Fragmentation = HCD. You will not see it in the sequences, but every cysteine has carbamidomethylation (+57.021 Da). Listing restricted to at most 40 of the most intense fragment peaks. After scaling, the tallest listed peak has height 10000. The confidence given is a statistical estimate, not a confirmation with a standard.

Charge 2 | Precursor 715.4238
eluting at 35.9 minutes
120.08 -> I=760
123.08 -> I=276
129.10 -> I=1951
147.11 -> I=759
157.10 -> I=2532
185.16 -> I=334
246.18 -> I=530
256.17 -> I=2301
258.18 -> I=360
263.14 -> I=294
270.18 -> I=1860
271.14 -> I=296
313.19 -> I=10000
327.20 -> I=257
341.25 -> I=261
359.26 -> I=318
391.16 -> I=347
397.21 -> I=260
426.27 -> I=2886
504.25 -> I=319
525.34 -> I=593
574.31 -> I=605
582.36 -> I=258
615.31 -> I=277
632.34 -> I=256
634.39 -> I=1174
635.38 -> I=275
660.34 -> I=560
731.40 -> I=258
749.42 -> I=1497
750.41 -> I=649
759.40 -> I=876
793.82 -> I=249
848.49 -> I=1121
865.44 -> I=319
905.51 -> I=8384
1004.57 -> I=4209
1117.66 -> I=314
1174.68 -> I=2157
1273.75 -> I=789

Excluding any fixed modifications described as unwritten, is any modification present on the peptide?
Yes, record carbamylation on the N-terminus.

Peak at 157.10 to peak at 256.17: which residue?
Taking the difference yields 99.07, in agreement with valine (V), residue mass 99.07.

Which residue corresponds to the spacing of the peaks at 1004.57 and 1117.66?
The residue matching the gap of 113.09 is leucine or isoleucine (L/I), residue mass 113.08.

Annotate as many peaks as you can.
147.11 = y1 | 246.18 = y2 | 359.26 = y3 | 634.39 = y5 | 749.42 = y6 | 848.49 = y7 | 905.51 = y8 | 1004.57 = y9 | 1117.66 = y10 | 1174.68 = y11 | 1273.75 = y12 | 157.10 = b1 | 256.17 = b2 | 313.19 = b3 | 426.27 = b4 | 525.34 = b5 | 582.36 = b6 | 341.25 = y3-H2O | 731.40 = y6-H2O | 129.10 = a1 | 270.18 = internal VGL | 327.20 = internal GLVG | 391.16 = internal DQF | 504.25 = internal DQFL | 120.08 = immonium F

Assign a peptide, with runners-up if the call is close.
{"[+43.0058]-IVGLVGVDQFLVK": 0.99}